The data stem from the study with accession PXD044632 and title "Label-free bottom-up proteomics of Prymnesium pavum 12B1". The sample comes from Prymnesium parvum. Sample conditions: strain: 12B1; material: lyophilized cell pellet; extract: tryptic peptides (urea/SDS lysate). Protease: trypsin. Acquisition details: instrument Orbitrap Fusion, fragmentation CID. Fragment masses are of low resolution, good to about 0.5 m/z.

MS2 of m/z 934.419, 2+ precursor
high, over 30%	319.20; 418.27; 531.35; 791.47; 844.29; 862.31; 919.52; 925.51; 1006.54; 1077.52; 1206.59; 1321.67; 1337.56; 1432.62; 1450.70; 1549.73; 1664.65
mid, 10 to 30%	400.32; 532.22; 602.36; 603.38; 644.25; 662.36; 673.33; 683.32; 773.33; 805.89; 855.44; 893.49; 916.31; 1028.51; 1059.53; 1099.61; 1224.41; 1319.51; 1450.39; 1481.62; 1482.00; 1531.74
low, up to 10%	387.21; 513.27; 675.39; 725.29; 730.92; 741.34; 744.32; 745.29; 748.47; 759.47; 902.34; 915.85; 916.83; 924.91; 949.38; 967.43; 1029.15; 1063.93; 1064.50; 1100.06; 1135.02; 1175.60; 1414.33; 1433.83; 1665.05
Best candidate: GTVEC[+57.0215]DEASQM[+15.9949]LIVDGK
Chance of being right: 0.99
Alternative assignments: none found
Mods: carbamidomethylation on C5 and oxidation on M11 | Chemical formula: C75H126N20O31S2 | Explained intensity: 78% | Cleavages seen: 14 of 16 | Order taken from the database: G1-T2, G16-K17
Peak annotations:
319.20 y3
387.21 b4
400.32 y4-H2O
418.27 y4
513.27 y5-H2O
531.35 y5
532.22 y5 isotope
644.25 b6-H2O
662.36 b6
741.34 y13++
773.33 b7-H2O
791.47 y7
805.89 y14++
844.29 b8-H2O
855.44 y15++
862.31 b8
919.52 y8
925.51 prec-H2O++
949.38 b9
1006.54 y9
1059.53 y10-H2O or b10-H2O
1077.52 y10
1206.59 y11
1224.41 b11
1319.51 b12-H2O
1321.67 y12
1337.56 b12
1432.62 b13-H2O
1450.70 b13
1481.62 y13
1531.74 b14-H2O
1549.73 b14
1664.65 b15